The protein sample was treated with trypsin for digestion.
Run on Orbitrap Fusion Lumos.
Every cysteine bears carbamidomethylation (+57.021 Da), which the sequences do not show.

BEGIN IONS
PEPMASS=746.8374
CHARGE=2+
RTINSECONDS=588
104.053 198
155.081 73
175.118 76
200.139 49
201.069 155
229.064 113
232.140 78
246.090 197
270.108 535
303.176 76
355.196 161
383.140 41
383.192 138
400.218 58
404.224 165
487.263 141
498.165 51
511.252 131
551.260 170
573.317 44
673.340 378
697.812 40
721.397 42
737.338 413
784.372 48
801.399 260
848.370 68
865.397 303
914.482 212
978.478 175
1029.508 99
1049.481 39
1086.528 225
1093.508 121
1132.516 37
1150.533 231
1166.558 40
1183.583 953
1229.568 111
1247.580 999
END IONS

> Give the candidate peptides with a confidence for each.
MNPGDLQWM[Oxidation]TAGR
Conf.: very strong

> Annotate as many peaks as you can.
* 175.118 = y1
* 232.140 = y2
* 303.176 = y3
* 404.224 = y4
* 551.260 = y5
* 737.338 = y6
* 865.397 = y7
* 978.478 = y8
* 1093.508 = y9
* 1150.533 = y10
* 1247.580 = y11
* 246.090 = b2
* 487.263 = y5-64
* 673.340 = y6-64
* 801.399 = y7-64
* 848.370 = y7-17
* 914.482 = y8-64
* 1029.508 = y9-64
* 1086.528 = y10-64
* 1132.516 = y10-18
* 1183.583 = y11-64
* 1229.568 = y11-18
* 229.064 = b2-17
* 383.140 = b4-17
* 498.165 = b5-17
* 155.081 = internal PG
* 270.108 = internal PGD
* 383.192 = internal PGDL
* 511.252 = internal PGDLQ
* 104.053 = Imm-M